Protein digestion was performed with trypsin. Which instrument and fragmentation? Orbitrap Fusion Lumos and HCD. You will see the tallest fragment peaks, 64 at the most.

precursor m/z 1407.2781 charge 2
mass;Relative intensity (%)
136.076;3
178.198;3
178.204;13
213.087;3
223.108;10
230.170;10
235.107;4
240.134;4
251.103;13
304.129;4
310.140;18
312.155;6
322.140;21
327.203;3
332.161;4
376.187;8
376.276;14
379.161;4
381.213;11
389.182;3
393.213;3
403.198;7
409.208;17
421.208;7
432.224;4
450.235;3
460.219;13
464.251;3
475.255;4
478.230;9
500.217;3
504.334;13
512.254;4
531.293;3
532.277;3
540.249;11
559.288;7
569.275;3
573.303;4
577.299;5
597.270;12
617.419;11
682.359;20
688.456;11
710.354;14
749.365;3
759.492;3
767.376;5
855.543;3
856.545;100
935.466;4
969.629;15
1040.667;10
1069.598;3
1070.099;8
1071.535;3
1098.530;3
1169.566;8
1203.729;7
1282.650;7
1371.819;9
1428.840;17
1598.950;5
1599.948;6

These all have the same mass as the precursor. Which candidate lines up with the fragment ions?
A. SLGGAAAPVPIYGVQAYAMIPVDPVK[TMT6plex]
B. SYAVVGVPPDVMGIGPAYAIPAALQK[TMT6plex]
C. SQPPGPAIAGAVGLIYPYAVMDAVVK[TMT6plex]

SYAVVGVPPDVMGIGPAYAIPAALQK[TMT6plex], listed as B. Matched fragment ions of the b and y series: 1 for A, 17 for B and 1 for C.

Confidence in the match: 0.95
Other contenders: SYAVGVVPPDVMGIGPAYAIPAALQK[TMT6plex] (0.05)
Fragment annotation for the leading candidate:
136.076,imm Y
213.087,PD internal
223.108,a2
230.170,tag ion
235.107,YA internal
240.134,PAA internal
251.103,b2
304.129,b3-H2O
310.140,PPD internal
312.155,PDV internal
322.140,b3
327.203,AVVG internal
332.161,PAY internal
376.276,y1
389.182,GPAY internal
393.213,a4
403.198,b4-H2O
409.208,VPPD internal
421.208,b4
500.217,PDVMG internal
504.334,y2
540.249,PPDVM internal
559.288,b6-H2O
577.299,b6
597.270,PPDVMG internal
617.419,y3
688.456,y4
759.492,y5
856.545,y6
969.629,y7
1040.667,y8
1069.598,y19++
1070.099,y19++ isotope
1203.729,y9
1371.819,y11
1428.840,y12
1598.950,y14
1599.948,y14 isotope